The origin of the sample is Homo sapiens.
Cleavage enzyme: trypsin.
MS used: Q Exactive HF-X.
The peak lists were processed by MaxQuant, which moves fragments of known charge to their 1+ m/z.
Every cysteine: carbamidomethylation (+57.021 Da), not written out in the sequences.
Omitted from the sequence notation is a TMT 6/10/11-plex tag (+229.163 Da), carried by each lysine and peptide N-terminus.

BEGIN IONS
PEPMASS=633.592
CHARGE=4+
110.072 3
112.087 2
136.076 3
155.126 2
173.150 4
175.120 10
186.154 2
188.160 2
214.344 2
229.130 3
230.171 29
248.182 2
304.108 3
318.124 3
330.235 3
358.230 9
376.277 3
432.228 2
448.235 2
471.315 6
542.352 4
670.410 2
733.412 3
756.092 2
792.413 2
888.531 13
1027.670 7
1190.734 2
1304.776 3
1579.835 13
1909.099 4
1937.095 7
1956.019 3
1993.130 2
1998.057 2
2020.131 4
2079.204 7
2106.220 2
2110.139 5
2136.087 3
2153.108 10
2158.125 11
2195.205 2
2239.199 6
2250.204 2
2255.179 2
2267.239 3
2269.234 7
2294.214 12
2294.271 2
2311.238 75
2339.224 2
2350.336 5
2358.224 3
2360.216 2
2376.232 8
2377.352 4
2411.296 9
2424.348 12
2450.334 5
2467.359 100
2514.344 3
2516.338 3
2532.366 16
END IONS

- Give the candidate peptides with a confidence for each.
  QLAQKYNCDKM(+15.99)ICR (prob. 99%)

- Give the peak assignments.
  112.087 is immonium R-NH3, 136.076 is immonium Y, 175.120 is y(1), 230.171 is tag ion, 318.124 is y(2)-NH3, 330.235 is a(1), 358.230 is b(1), 448.235 is y(3), 471.315 is b(2), 542.352 is b(3), 670.410 is b(4), 888.531 is y(5)-CH4SO, 1027.670 is b(5), 1190.734 is b(6), 1304.776 is b(7), 1579.835 is b(9), 1909.099 is a(10), 1937.095 is b(10), 2020.131 is b(11)-CH4SO, 2110.139 is y(13)-CH4SO, 2339.224 is b(13)-H2O